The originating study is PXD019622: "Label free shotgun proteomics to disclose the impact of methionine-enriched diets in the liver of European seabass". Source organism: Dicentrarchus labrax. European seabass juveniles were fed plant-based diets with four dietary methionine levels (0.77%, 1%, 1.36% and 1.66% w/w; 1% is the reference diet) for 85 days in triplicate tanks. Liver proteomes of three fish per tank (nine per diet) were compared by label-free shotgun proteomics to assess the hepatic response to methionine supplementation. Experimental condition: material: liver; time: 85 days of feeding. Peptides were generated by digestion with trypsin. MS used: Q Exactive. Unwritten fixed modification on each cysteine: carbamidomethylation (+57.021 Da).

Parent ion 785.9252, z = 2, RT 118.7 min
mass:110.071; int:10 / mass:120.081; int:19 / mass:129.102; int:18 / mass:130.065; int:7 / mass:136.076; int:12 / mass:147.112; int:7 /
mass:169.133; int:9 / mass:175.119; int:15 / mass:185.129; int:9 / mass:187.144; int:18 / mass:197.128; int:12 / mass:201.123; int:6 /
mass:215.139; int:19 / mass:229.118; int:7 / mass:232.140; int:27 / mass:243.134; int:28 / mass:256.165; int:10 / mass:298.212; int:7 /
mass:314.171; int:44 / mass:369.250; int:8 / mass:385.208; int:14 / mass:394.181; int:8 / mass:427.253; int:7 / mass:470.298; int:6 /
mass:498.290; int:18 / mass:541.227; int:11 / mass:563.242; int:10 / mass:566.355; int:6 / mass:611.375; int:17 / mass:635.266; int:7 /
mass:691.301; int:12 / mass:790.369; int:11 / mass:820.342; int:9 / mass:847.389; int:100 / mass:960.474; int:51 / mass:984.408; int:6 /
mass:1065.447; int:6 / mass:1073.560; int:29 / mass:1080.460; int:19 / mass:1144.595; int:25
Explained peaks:
  175.119 y1
  232.140 y2
  563.242 y5
  691.301 y6
  790.369 y7
  847.389 y8
  960.474 y9
  1073.560 y10
  1144.595 y11
  243.134 b2
  314.171 b3
  427.253 b4
  498.290 b5
  611.375 b6
  215.139 a2
  470.298 a5
  185.129 internal-AL
  256.165 internal-ALA
  298.212 internal-LAL
  369.250 internal-ALAL
  385.208 internal-EALA
Hits: {"LEALALLGVQESN[+0.9840]GR": "95%"}
PTMs: deamidation on N13
Monoisotopic mass: 1569.8362 Da
Bonds covered: 11 of 14
Organism: Dicentrarchus labrax
Observed mass: 1569.836 Da
Residues whose order the peaks leave open: L1-E2, E11-N13